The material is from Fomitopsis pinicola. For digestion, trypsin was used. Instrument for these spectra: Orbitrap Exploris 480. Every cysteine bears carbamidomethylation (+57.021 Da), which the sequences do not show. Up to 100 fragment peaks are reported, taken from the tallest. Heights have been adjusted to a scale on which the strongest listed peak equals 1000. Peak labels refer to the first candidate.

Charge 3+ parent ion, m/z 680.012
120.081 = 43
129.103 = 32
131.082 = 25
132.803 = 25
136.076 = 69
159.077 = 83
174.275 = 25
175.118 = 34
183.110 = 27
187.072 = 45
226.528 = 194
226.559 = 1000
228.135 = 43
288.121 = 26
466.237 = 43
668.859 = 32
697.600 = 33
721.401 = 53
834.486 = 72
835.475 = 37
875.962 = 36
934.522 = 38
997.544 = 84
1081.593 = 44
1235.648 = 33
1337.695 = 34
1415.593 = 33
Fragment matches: 175.118 y1; 466.237 y4; 721.401 y7; 834.486 y8; 997.544 y9; 1235.648 y11; 668.859 y12++; 875.962 y16++; 159.077 b2; 288.121 b3; 131.082 a2; 136.076 imm(Y)
Match: TGEAETITTHYLAALGAYR
Match confidence: confident
Alternatives: none in contention
PTMs: none
Formula: C90H140N24O30
Theoretical neutral mass: 2037.0167 Da
Matched intensity: 26%
Bonds covered: 9 of 18
Stretches of unproven order: T1-G2, A4-I7, T9-H10, A13-L15, G16-Y18